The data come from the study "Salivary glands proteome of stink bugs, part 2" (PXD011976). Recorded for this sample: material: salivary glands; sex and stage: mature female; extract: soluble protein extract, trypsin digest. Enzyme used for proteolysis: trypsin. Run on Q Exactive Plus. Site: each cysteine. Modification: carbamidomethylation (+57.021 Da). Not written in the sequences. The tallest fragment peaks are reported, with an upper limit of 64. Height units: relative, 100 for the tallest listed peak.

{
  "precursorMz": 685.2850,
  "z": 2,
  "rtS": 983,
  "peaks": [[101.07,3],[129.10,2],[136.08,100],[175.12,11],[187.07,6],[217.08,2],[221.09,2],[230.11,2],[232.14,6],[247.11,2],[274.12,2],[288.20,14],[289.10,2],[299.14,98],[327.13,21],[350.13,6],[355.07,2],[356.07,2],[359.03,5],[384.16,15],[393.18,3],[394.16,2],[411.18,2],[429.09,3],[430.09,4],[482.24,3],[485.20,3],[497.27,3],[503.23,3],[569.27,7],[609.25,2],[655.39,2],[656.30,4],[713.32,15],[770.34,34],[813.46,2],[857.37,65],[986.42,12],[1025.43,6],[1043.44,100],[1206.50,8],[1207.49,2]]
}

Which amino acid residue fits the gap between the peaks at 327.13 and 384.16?
The residue matching the gap of 57.03 is glycine (G), residue mass 57.02.

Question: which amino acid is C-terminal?
Arginine, i.e. R.

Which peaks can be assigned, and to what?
{"175.12": "y1+ +R", "232.14": "y2+ +G", "482.24": "y4+ +SY", "569.27": "y5+ +S", "656.30": "y6+ +S", "713.32": "y7+ +G", "770.34": "y8+ +G", "857.37": "y9+ +S", "986.42": "y10+ +E", "1043.44": "y11+ +G", "1206.50": "y12+ +Y", "327.13": "b2+ +YY", "384.16": "b3+ +G", "485.20": "y10-NH3++", "1025.43": "y11-H2O+", "299.14": "a2+", "187.07": "GE internal", "217.08": "ES internal", "221.09": "YG internal", "350.13": "YGE internal", "136.08": "imm. Y"}

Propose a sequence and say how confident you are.
YYGESGGSSSYGR [99%]

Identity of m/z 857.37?
m/z 857.37 is identified as y9+, representing the last 9 residues (SGGSSSYGR), charge 1+.

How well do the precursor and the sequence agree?
Theoretical m/z 685.2864; mass error -2.0 ppm.

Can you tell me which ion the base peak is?
The ion y11+ accounts for m/z 1043.44: the last 11 residues (GESGGSSSYGR), charge 1+.

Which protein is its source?
Cleavage and polyadenylation specificity factor subunit 6 (NEZAVI_LOCUS9208, A0A9P0HDR0), residues 488 to 500; it is shared, with other genes numbering 1.